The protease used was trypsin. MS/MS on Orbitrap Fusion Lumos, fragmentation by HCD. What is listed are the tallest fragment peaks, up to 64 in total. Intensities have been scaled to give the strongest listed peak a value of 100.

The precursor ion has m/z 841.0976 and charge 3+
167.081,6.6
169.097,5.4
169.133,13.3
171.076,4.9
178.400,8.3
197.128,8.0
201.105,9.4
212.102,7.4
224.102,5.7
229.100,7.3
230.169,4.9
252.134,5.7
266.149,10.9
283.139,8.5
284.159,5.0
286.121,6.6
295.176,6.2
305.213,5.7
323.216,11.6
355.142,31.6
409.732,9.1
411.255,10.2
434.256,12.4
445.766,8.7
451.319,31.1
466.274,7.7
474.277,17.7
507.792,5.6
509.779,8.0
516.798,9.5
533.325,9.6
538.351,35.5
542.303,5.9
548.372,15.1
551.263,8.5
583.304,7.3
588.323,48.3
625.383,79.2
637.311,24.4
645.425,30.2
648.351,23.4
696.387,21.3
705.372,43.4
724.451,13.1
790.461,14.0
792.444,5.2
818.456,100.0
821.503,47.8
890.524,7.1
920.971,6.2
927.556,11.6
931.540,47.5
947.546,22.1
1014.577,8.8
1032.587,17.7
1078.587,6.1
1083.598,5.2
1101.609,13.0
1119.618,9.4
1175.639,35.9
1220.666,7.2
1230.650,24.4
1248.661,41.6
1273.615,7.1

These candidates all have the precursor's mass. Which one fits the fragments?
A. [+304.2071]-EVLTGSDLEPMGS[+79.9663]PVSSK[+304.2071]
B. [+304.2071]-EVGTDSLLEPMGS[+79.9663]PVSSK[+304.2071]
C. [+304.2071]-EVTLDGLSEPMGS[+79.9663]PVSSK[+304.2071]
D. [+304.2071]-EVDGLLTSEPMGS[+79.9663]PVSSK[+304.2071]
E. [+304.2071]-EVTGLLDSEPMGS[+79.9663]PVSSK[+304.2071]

Select D ([+304.2071]-EVDGLLTSEPMGS[+79.9663]PVSSK[+304.2071]). Compare the matched b and y ions: 12 for A, 12 for B, 13 for C, 17 for D and 13 for E.

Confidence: very strong, 99%
Peak assignments: {"y1": 451.319, "y2": 538.351, "y3": 625.383, "y4": 724.451, "y5": 821.503, "y5^2+": 411.255, "y9": 1273.615, "y9^2+": 637.311, "b1": 434.256, "b2": 533.325, "b3": 648.351, "b4": 705.372, "b5": 818.456, "b6": 931.540, "b7": 1032.587, "b8": 1119.618, "b9": 1248.661, "y6-98": 890.524, "y6-98^2+": 445.766, "y7-98": 947.546, "y7-98^2+": 474.277, "y8-98": 1078.587, "y9-98": 1175.639, "y9-98^2+": 588.323, "b7-18": 1014.577, "b8-18": 1101.609, "b9-18": 1230.650, "a5": 790.461, "a9": 1220.666, "internal-PV-28": 169.133, "internal-PV": 197.128, "internal-PM-28": 201.105, "internal-PM": 229.100, "internal-PVS-18": 266.149, "internal-PVS": 284.159, "internal-PMG": 286.121, "whole tag": 305.213}